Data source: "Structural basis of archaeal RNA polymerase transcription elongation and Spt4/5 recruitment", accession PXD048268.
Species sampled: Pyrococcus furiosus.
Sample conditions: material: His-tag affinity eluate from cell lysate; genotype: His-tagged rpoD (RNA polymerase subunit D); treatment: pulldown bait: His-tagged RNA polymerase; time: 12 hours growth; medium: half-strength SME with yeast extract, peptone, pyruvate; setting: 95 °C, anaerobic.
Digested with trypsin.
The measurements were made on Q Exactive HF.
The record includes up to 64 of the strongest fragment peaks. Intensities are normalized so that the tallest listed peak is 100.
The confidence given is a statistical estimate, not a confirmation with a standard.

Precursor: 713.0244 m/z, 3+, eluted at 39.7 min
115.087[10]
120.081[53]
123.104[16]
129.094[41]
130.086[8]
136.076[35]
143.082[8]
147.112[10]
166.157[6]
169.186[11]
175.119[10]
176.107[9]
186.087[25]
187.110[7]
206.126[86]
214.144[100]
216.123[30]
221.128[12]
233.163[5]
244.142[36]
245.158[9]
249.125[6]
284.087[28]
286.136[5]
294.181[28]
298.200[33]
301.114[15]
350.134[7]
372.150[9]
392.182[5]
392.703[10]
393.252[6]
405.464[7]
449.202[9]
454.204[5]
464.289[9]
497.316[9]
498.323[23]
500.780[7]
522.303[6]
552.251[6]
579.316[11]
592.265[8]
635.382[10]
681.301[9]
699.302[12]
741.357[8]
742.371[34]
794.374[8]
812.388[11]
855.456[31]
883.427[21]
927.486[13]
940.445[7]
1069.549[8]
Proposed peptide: AASSHTGSLAGQDVIYDAVFK
Assignment confidence: 99%
Elemental formula: C94H145N25O32 | Calculated mass: 2136.0487 Da | Matched intensity: 40% | Backbone bonds with an ion: 15 of 20 | Taxon: Pyrococcus furiosus
Fragment ions: 115.087 = a2; 120.081 = immonium F; 130.086 = y1-NH3; 136.076 = immonium Y; 143.082 = b2; 147.112 = y1; 294.181 = y2; 301.114 = internal-GQD; 350.134 = internal-YDA; 372.150 = internal-AGQD; 392.182 = internal-IYD; 393.252 = y3; 449.202 = internal-YDAV; 454.204 = b5; 464.289 = y4; 579.316 = y5; 592.265 = b13 2+; 681.301 = b8-H2O; 699.302 = b8; 742.371 = y6; 794.374 = b9-H2O; 812.388 = b9; 855.456 = y7; 883.427 = b10; 940.445 = b11; 1069.549 = y9